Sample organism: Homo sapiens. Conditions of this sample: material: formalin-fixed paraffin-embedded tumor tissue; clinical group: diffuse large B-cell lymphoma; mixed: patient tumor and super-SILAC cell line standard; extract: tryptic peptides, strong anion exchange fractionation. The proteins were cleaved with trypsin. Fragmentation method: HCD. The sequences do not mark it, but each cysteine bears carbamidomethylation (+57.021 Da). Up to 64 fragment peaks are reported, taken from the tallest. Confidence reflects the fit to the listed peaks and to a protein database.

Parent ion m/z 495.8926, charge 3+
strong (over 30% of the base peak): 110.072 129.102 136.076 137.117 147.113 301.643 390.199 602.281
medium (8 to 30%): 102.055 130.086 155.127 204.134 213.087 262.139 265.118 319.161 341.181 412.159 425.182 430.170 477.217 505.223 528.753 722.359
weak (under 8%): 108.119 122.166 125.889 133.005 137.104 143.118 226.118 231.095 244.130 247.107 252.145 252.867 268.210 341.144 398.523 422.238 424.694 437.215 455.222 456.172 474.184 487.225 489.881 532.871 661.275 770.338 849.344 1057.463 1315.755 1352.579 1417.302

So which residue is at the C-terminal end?
It is lysine (K).

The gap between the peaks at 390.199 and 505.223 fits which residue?
Here the gap is 115.024, a match for asparagine (N) with deamidation with its residue mass of 115.027.

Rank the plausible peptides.
EYHPDKNPN[+0.9840]AGDK (prob. 99%)

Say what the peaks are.
y1 = 147.113, y2 = 262.139, y3 = 319.161, y4 = 390.199, y5 = 505.223, y6 = 602.281, y6^2 = 301.643, y10^2 = 528.753, y11^3 = 398.523, b3 = 430.170, b6 = 770.338, y1-H2O = 129.102, y1-NH3 = 130.086, y2-H2O = 244.130, b3-H2O = 412.159, b12-H2O^2 = 661.275, a1 = 102.055, a2 = 265.118, prec-H2O^3 = 489.881, int(PD) = 213.087, int(PN[+0.9840]AG) = 341.144, int(PDK) = 341.181, int(PDKN) = 455.222, int(PN[+0.9840]AGD) = 456.172, Imm-H = 110.072, Imm-Y = 136.076